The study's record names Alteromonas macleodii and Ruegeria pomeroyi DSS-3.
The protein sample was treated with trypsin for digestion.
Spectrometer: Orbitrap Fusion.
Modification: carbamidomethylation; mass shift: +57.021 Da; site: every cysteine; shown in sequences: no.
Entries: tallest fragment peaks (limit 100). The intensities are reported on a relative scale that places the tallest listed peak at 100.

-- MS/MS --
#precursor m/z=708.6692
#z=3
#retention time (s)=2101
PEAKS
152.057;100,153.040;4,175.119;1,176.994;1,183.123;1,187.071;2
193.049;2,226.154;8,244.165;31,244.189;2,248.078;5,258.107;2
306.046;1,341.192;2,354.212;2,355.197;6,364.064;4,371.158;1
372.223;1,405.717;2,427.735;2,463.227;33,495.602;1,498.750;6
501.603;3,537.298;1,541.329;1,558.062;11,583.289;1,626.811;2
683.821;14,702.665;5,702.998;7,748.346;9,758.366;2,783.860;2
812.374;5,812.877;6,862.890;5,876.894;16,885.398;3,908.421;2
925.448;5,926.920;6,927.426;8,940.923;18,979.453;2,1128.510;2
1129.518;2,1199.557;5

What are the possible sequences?
RAPRAEEDAPASDEAGEQPK
Chance of being right: 99%
Could also be: -

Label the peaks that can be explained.
187.071 int(DA) | 226.154 y2-H2O | 244.165 y2 | 258.107 int(EQ) | 341.192 b6^2 | 354.212 y3-H2O | 355.197 y3-NH3 | 371.158 int(PASD) | 372.223 y3 | 405.717 b7^2 | 463.227 b8^2 | 498.750 b9^2 | 683.821 b13^2 | 702.665 prec-H2O^3 | 702.998 prec-NH3^3 | 748.346 b14^2 | 758.366 y7 | 783.860 b15^2 | 812.374 b16^2 | 812.877 b16^2+i | 876.894 b17^2 | 908.421 b8-NH3 | 925.448 b8 | 940.923 b18^2 | 979.453 b9-NH3 | 1128.510 y11 | 1129.518 y11+i | 1199.557 y12

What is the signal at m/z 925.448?
m/z 925.448 = b8; the first 8 residues (RAPRAEED), charge 1+.

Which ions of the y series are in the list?
y2, y3, y7, y11 and y12.

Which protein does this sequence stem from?
DUF4167 domain-containing protein (SPO2459, Q5LQM9, Ruegeria pomeroyi), residues 185 to 204.

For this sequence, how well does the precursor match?
The deviation from the calculated m/z of 708.6699 is -1.0 ppm.